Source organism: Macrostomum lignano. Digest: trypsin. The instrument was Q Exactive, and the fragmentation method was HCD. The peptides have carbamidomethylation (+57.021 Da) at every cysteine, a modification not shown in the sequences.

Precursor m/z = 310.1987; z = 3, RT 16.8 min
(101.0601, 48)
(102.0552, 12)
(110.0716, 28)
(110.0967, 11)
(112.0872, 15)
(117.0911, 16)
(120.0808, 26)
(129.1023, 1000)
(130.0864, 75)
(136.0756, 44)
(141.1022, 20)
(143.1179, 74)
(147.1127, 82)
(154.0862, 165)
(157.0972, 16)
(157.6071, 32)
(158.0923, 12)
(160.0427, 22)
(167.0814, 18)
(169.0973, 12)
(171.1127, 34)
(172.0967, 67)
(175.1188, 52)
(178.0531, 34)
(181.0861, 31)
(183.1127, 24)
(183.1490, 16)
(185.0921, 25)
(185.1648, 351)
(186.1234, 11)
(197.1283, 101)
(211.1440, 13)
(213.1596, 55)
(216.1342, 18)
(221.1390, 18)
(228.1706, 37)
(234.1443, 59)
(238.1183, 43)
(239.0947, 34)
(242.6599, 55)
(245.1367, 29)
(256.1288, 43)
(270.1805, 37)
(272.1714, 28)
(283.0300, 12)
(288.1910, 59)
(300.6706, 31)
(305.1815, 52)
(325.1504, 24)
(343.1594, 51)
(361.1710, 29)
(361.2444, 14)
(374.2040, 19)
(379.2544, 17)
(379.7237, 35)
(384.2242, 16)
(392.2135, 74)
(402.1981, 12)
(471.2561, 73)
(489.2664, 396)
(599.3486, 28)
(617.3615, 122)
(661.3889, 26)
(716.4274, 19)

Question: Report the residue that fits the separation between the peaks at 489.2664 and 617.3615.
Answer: Spacing 128.0951 -> lysine (K), residue mass 128.0950.

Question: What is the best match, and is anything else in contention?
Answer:
#1 VLVKPSASK | 99%

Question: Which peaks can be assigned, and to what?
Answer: {"y(1)+": 147.1127, "y(2)+": 234.1443, "y(3)+": 305.1815, "y(4)+": 392.2135, "y(5)+": 489.2664, "y(5)++": 245.1367, "y(6)+": 617.3615, "y(7)+": 716.4274, "b(2)+": 213.1596, "y(1)-H2O+": 129.1023, "y(1)-NH3+": 130.0864, "y(2)-H2O+": 216.1342, "y(4)-H2O+": 374.2040, "y(5)-H2O+": 471.2561, "y(6)-H2O+": 599.3486, "y(6)-NH3++": 300.6706, "a(2)+": 185.1648, "internal PSA-H2O": 238.1183, "internal PSA": 256.1288, "internal PSAS": 343.1594, "internal KPSA": 384.2242}

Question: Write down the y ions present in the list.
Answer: y1, y2, y3, y4, y5, y6 and y7.

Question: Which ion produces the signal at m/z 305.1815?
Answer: That peak, m/z 305.1815, is y(3)+: the last 3 residues (ASK), charge 1+.

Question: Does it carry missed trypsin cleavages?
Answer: No missed cleavages.

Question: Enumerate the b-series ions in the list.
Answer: b2.